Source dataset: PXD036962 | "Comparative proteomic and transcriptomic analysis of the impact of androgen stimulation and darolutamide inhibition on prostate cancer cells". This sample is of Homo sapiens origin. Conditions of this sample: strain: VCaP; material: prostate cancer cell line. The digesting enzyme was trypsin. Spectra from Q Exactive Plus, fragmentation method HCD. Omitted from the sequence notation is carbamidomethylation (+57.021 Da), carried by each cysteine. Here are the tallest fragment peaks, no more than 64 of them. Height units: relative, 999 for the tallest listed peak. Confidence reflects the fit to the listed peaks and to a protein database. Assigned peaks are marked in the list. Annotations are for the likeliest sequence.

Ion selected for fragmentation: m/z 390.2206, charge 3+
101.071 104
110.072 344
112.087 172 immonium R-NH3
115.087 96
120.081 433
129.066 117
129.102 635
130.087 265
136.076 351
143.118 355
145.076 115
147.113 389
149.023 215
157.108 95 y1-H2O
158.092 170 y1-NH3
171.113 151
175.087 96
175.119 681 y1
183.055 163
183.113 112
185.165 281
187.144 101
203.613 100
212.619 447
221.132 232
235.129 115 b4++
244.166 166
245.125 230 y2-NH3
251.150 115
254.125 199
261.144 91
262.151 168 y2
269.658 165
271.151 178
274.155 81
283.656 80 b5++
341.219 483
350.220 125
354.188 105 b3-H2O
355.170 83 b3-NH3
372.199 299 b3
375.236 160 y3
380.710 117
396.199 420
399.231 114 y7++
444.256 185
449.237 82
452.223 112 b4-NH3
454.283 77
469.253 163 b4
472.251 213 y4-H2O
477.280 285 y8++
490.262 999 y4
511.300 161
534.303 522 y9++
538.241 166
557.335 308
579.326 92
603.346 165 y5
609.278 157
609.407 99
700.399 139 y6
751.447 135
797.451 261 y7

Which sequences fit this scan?
TNRPPLS(fo)LSR
P(correct): 90%